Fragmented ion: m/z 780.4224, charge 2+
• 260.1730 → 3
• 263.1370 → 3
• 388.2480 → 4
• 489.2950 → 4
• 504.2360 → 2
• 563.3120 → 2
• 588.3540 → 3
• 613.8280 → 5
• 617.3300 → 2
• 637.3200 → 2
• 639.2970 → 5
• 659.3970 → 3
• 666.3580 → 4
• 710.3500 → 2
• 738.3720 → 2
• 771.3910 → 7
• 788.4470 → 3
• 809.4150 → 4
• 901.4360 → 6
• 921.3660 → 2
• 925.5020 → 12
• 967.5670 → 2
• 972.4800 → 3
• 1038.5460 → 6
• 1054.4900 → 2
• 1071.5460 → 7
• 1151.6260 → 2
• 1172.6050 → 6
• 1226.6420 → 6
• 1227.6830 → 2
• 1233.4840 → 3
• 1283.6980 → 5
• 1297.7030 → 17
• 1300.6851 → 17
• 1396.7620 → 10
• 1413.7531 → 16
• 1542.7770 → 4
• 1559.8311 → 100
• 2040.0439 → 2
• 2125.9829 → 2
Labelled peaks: {"b2": 263.1370, "y3": 388.2480, "y4": 489.2950, "b5-H2O": 504.2360, "y10++": 563.3120, "y11++": 613.8280, "b6-H2O": 617.3300, "y6": 659.3970, "y7": 788.4470, "b8": 901.4360, "y8": 925.5020, "b9": 972.4800, "b10": 1071.5460, "b11": 1172.6050, "y11": 1226.6420, "y12": 1297.7030, "b12": 1300.6851, "y13": 1396.7620, "b13": 1413.7531, "precursor": 1559.8311}
Top hit: YVATSIHEAVTKIQ (0.99)
Calculated monoisotopic mass: 1558.8355 Da; Mass error: -3.4 ppm; Cleavages seen: 12 of 13; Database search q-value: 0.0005; Protein: Aspartate aminotransferase, cytoplasmic (Got1, P05201); Residues: 400-413; Stretches of unproven order: S5-I6

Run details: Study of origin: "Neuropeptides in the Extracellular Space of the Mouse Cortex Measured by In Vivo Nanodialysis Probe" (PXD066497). Organism of origin: Mus musculus. Protease digestion: not performed. Measurements were performed with timsTOF Pro as the instrument.